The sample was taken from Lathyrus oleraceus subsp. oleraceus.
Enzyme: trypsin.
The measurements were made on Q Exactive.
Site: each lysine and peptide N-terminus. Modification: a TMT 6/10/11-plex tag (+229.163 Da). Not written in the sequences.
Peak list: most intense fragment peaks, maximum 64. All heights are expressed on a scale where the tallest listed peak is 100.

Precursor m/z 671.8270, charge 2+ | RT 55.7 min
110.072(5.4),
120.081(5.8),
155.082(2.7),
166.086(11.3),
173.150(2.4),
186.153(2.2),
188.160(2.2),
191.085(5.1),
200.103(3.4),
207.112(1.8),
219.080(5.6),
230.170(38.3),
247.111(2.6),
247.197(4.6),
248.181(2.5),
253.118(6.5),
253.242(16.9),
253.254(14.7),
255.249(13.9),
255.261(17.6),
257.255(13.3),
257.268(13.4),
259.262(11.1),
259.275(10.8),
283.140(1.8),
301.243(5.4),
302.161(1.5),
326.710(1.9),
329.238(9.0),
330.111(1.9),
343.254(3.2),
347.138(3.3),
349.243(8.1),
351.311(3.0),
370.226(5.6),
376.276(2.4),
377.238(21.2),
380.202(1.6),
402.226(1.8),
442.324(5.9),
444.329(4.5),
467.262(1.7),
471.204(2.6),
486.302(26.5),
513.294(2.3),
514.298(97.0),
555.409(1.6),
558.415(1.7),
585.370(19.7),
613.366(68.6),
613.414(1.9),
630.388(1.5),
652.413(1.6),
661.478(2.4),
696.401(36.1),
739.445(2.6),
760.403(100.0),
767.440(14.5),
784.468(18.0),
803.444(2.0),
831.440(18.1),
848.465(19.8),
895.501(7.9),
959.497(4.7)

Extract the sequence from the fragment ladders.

The 2+ precursor ion, m/z 671.8270, has neutral mass 1341.639 Da.

b ladder from the N-terminus, baseline proton = 1.007:
b1 377.238: +376.231 = F with the terminal +229.16
b2 514.298: +137.060 = H
b3 613.366: +99.068 = V
b4 760.403: +147.037 = M(+15.99)
b5 831.440: +71.037 = A
b6 959.497: +128.057 = Q
MH+ less water exceeds the last b ion by 365.14, corresponding to a gap, left open

These steps get as far as FHVM[Oxidation]AQ[365.14], leaving the gaps open.

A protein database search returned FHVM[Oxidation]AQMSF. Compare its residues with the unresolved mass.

365.14 Da is MSF, whose residues add up to 365.141.
Whole peptide: calculated 1341.641 Da, measured 1341.639.

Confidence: 99%
Peaks accounted for:
mz,ion
110.07,imm(H)
120.08,imm(F)
166.09,y1
191.09,internal-M[Oxidation]A-CO
200.10,internal-AQ
219.08,internal-M[Oxidation]A
230.17,whole tag
247.11,internal-VM[Oxidation]
253.12,y2
347.14,internal-M[Oxidation]AQ
349.24,a1
377.24,b1
486.30,a2
514.30,b2
585.37,a3
613.37,b3
696.40,b4-CH4SO
760.40,b4
767.44,b5-CH4SO
803.44,a5
831.44,b5
895.50,b6-CH4SO
959.50,b6